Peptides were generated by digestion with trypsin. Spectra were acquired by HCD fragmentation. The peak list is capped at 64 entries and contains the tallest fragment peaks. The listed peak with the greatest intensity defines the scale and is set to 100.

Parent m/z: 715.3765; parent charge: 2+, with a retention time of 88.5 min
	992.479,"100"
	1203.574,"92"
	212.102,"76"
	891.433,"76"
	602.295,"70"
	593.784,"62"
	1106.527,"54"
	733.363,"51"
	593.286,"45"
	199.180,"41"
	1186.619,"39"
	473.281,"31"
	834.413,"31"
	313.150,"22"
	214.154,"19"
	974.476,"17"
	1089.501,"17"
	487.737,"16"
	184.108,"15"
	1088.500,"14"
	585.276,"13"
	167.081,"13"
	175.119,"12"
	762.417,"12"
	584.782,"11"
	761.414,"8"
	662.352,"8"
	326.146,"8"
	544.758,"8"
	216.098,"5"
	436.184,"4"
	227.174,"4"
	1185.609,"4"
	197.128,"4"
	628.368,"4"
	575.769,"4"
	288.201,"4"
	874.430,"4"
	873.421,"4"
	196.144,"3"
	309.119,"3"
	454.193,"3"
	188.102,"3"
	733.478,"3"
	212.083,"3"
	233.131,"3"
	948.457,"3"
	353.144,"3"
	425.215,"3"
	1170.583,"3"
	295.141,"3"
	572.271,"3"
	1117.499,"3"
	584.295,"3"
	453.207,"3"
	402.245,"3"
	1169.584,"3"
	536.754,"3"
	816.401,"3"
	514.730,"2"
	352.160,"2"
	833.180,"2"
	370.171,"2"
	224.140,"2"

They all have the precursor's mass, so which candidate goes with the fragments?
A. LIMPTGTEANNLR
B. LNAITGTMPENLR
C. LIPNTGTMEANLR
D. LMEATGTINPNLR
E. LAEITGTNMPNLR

Answer C: LIPNTGTMEANLR. b and y ion matches: 7 for A, 3 for B, 12 for C, 4 for D and 3 for E.

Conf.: 0.99
Annotated peaks: y1 +R (175.119); y2 +L (288.201); y3 +N (402.245); y4 +A (473.281); y6 +ME (733.363); y7 +T (834.413); y8 +G (891.433); y9 +T (992.479); y10 +N (1106.527); y11 +P (1203.574); y11(2+) (602.295); b2 +LI (227.174); y7-H2O (816.401); y8-H2O (873.421); y9-H2O (974.476); y9-H2O(2+) (487.737); y10-NH3 (1089.501); y10-H2O(2+) (544.758); y11-H2O(2+) (593.286); a2 (199.180); int PN-CO (184.108); int NT-CO (188.102); int PN (212.102); int NT (216.098); int PNT-H2O (295.141); int PNT (313.150); int PNTG (370.171); y11-H2O(2+) isotope (593.784); y8-H2O isotope (874.430)